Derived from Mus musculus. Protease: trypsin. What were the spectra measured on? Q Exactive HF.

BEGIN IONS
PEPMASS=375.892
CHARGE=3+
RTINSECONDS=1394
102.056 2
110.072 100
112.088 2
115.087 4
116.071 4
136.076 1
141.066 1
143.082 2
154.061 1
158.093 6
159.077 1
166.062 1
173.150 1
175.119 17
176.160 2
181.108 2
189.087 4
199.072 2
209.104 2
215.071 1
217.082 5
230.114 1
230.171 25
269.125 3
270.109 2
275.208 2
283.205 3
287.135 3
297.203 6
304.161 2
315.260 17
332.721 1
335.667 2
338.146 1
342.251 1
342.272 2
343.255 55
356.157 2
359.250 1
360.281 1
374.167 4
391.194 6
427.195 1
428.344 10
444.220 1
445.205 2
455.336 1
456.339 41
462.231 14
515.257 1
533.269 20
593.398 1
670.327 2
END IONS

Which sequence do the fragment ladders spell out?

Neutral mass 1124.654 Da (precursor m/z 375.892, 3+).

For the y series, read from the C-terminus and start from water plus a proton (19.018):
y1 175.119: +156.101 = R
y2 304.161: +129.042 = E
y3 391.194: +87.033 = S
y4 462.231: +71.037 = A
y5 533.269: +71.038 = A
y6 670.327: +137.058 = H
Subtracting the last y ion from MH+: 455.33 = possibly L/I + L/I, after taking off the terminal +229.16

The b series is read from the N-terminus and starts from a proton (1.007):
b1 343.255: +342.248 = L/I with the terminal +229.16
b2 456.339: +113.084 = L/I
b3 593.398: +137.059 = H

The spectrum is assigned to (tmt)-LIHAASER, calculated mass 1124.650 Da. The ladders do not distinguish L from I.

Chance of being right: 99%
Labelled peaks: {"110.072": "immonium H", "343.255": "b1+", "456.339": "b2+", "230.171": "tag ion", "533.269": "y5+", "175.119": "y1+", "315.260": "a1+", "462.231": "y4+", "428.344": "a2+", "297.203": "b3++", "391.194": "y3+", "158.093": "y1-NH3+", "217.082": "internal SE", "115.087": "internal AA-CO", "374.167": "y3-NH3+", "189.087": "internal SE-CO", "287.135": "y2-NH3+", "112.088": "immonium R-NH3", "143.082": "internal AA", "670.327": "y6+", "445.205": "y4-NH3+", "304.161": "y2+", "102.056": "immonium E", "199.072": "internal SE-H2O", "181.108": "internal HA-CO", "335.667": "y6++", "209.104": "internal HA", "444.220": "y4-H2O+", "593.398": "b3+", "515.257": "y5-H2O+", "159.077": "internal AS", "332.721": "b4++", "230.114": "internal AAS", "141.066": "internal AS-H2O"}